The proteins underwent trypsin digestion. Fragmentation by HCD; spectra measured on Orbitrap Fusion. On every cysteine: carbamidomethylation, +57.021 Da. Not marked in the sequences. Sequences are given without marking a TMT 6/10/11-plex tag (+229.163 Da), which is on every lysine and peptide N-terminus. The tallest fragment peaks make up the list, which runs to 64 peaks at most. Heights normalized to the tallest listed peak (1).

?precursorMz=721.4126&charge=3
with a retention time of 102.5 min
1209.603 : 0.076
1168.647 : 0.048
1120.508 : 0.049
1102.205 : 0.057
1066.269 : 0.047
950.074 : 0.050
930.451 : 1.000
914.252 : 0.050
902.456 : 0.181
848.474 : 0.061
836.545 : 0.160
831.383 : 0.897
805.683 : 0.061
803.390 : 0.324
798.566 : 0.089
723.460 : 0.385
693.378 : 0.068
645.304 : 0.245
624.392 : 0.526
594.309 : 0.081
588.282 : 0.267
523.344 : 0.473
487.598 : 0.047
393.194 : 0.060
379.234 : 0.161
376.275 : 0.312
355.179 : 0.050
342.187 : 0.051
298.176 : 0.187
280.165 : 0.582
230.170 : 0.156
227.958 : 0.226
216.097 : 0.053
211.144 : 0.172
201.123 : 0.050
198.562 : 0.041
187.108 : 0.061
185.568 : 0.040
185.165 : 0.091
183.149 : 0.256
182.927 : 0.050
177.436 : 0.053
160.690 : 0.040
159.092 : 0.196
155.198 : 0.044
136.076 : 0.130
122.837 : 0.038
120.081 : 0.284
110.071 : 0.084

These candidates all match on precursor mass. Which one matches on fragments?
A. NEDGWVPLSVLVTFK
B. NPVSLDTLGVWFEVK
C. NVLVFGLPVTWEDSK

The answer is A.

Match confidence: 0.99
Fragment annotation: immonium F 120.081, immonium W 159.092, int(PL-CO) 183.149, int(SV) 187.108, int(LS) 201.123, int(PL) 211.144, cleaved tag 230.170, int(PLS-H2O) 280.165, int(PLS) 298.176, y1 376.275, y2 523.344, b3 588.282, y3 624.392, b4 645.304, y4 723.460, a5 803.390, b5 831.383, y5 836.545, a6 902.456, b6 930.451, b9-H2O 1209.603